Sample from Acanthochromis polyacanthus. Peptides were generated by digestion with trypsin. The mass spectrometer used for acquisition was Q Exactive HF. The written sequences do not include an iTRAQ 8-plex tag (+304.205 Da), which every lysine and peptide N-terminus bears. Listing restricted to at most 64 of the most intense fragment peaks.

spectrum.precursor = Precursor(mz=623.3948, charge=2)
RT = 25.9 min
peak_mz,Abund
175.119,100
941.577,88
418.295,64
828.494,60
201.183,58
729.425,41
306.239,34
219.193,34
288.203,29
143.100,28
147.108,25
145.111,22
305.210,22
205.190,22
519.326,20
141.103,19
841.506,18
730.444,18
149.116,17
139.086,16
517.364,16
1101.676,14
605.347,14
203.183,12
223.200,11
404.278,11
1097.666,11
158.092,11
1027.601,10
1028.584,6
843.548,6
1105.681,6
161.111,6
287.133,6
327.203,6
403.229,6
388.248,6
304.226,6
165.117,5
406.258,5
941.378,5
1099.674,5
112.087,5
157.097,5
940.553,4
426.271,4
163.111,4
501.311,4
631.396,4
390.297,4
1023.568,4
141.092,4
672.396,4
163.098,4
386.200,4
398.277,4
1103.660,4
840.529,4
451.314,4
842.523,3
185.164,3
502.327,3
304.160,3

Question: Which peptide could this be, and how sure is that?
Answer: LVGGVLVER
Probability correct: 99%
Other contenders: nothing close

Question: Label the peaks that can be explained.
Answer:
m/z 112.087: imm. R-NH3
m/z 158.092: y1-NH3
m/z 175.119: y1
m/z 287.133: y2-NH3
m/z 304.160: y2
m/z 305.210: intact tag
m/z 327.203: int GGVL
m/z 386.200: y3-NH3
m/z 390.297: a1
m/z 403.229: y3
m/z 418.295: b1
m/z 517.364: b2
m/z 631.396: b4
m/z 672.396: y6
m/z 729.425: y7
m/z 828.494: y8
m/z 843.548: b6

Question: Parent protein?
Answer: Prefoldin subunit 2 (A0A3Q1I0W0), residues 93 to 101.

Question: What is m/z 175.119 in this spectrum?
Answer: The ion at m/z 175.119 is y1, corresponding to the last residue (R), charge 1+.

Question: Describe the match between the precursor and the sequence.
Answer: The calculated value is m/z 623.3952, and the resulting error is -0.7 ppm.